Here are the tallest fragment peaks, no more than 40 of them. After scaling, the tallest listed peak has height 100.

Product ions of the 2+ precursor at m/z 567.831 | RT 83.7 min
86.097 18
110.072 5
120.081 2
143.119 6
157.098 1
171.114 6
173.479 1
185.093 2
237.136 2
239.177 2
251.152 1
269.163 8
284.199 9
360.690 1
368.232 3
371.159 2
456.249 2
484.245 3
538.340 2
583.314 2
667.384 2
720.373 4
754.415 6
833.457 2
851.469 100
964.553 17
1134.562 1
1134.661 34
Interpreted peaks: 269.163 y2 +HL; 368.232 y3 +V; 538.340 y5 +GI; 667.384 y6 +E; 754.415 y7 +S; 851.469 y8 +P; 964.553 y9 +L; 171.114 b2 +GL; 284.199 b3 +L; 251.152 y2-H2O; 833.457 y8-H2O; 143.119 a2; 1134.661 parent; 157.098 internal PS-CO; 185.093 internal PS; 237.136 internal VH; 371.159 internal PSEG; 484.245 internal PSEGI; 583.314 internal PSEGIV; 86.097 L/I immonium; 110.072 H immonium
Putative peptide: GLLPSEGIVHL
Chance of being right: 0.99
Modifications: none
Theoretical neutral mass: 1133.6445 Da
Share of listed intensity explained: 94%
Protein match: Testis-expressed protein 9 (TEX9, Q8N6V9)

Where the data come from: Sample organism: Homo sapiens. Sample conditions: run type: fraction series; strain: SK-N-MC expressing HLA-A*02:01; material: cells; health: Ewing sarcoma; treatment: untreated; extract: HLA class I peptides (bb7.2 immunoprecipitation); fraction: 1. No protease step here; the peptides were measured undigested. MS used: Orbitrap Fusion.